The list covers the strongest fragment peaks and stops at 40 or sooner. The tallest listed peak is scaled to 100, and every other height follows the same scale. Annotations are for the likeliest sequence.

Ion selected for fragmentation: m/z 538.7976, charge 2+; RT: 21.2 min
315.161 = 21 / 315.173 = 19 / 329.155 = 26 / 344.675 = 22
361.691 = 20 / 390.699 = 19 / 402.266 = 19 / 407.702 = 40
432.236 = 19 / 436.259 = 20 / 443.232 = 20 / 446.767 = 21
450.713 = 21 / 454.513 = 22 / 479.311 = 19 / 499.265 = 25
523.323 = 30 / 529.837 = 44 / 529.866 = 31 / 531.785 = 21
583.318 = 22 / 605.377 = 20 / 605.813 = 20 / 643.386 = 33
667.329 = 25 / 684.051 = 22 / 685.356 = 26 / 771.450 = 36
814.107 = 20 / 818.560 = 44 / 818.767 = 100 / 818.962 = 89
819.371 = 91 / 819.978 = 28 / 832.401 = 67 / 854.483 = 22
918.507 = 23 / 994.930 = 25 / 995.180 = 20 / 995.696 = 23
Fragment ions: y5 643.386; y6 +Q 771.450; y7 +F 918.507; b7 832.401; b7-H2O^2 407.702
Sequences that fit:
#1 ASFQRNQLL (0.98)
Modifications: none
Formula: C47H77N15O14
Monoisotopic mass: 1075.5774 Da
Mass error: +3.0 ppm
Share of listed intensity explained: 16%
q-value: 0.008
Protein: Secretogranin-2 (Scg2, Q03517)
Protein positions: 28-36
Residues the ladder does not order: A1-S2, R5-Q7

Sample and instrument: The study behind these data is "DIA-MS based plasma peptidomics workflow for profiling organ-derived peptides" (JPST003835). Source organism: Mus musculus. Experimental condition: material: cerebellum; extract: endogenous peptide extract. The spectra come from peptides that were not subjected to protease digestion. MS/MS acquired on timsTOF HT.